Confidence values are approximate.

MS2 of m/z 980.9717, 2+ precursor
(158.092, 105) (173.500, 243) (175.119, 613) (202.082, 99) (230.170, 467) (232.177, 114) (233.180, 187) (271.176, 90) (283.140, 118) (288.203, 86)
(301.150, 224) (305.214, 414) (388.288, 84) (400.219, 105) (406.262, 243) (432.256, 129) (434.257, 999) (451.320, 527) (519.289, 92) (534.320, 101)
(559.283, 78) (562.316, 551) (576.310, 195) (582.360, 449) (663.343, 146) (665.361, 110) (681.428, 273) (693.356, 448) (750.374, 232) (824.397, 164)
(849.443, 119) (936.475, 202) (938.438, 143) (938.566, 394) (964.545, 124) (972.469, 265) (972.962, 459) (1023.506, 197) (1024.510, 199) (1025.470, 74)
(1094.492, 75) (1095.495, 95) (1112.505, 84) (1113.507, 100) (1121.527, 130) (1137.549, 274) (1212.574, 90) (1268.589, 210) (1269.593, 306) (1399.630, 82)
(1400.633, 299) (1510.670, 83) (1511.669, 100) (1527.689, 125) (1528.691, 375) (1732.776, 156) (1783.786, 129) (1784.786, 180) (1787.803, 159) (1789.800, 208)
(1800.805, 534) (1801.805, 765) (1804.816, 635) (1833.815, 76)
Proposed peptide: [+304.2071]-EQMMNSSVSSGSGSLR [high, 99%]
Modifications: a TMTpro tag on the N-terminus
Chemical formula: C71[13C]7H134N22[15N]2O30S2
Calculated mass: 1959.9315 Da
Intensity explained: 49%
Bonds covered: 14 of 15
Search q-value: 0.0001
Residues whose order the peaks leave open: G13-S14
Matched peaks:
y1: 175.119
y2: 288.203
y4: 432.256
y5: 519.289
y6: 576.310
y7: 663.343
y8: 750.374
y9: 849.443
y10: 936.475
y11: 1023.506
y12: 1137.549
y13: 1268.589
y14: 1399.630
y15: 1527.689
b1: 434.257
b2: 562.316
b3: 693.356
b4: 824.397
b5: 938.438
b6: 1025.470
b7: 1112.505
y1-NH3: 158.092
y2-NH3: 271.176
y6-NH3: 559.283
y15-NH3: 1510.670
b7-H2O: 1094.492
b12-H2O: 1511.669
a1: 406.262
a2: 534.320
a3: 665.361
NS internal: 202.082
cleaved tag: 305.214
y11 iso1: 1024.510
b7-H2O iso1: 1095.495
b7 iso1: 1113.507
y13 iso1: 1269.593

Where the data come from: Taxon: Rattus norvegicus. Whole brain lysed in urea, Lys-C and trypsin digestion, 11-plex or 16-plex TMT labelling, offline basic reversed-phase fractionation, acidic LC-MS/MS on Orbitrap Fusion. Proteins were digested with trypsin. Setup: Orbitrap Fusion, HCD.